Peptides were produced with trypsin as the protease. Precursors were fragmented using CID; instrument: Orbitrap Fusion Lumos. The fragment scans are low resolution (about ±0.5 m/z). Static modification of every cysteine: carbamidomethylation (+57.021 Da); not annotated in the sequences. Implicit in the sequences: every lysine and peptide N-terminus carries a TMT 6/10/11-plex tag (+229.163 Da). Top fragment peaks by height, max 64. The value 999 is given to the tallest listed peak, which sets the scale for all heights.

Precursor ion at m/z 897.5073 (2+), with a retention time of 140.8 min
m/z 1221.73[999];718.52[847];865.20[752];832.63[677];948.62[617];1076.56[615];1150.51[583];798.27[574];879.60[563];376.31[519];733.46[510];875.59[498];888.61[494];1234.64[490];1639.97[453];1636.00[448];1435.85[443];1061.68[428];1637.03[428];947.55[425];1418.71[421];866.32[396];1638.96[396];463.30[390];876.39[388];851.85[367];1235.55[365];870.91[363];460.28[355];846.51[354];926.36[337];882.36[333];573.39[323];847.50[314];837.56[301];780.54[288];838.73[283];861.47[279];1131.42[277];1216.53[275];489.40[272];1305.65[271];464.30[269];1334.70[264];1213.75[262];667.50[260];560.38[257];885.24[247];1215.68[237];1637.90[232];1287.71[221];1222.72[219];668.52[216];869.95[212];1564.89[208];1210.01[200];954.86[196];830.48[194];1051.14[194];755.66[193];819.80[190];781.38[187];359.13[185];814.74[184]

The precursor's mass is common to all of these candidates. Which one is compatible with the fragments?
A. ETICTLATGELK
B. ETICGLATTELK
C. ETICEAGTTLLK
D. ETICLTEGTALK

Candidate D.

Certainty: firm, 99%
Labelled peaks:
- 359.13: b(1)
- 376.31: y(1)
- 460.28: b(2)
- 489.40: y(2)
- 560.38: y(3)
- 573.39: b(3)
- 718.52: y(5)
- 733.46: b(4)
- 830.48: y(6)-NH3
- 846.51: b(5)
- 847.50: y(6)
- 888.61: p-H2O 2+
- 947.55: b(6)
- 948.62: y(7)
- 1061.68: y(8)
- 1076.56: b(7)
- 1221.73: y(9)
- 1222.72: y(9) isotope
- 1234.64: b(9)
- 1235.55: b(9) isotope
- 1287.71: b(10)-H2O
- 1305.65: b(10)
- 1334.70: y(10)
- 1418.71: b(11)
- 1435.85: y(11)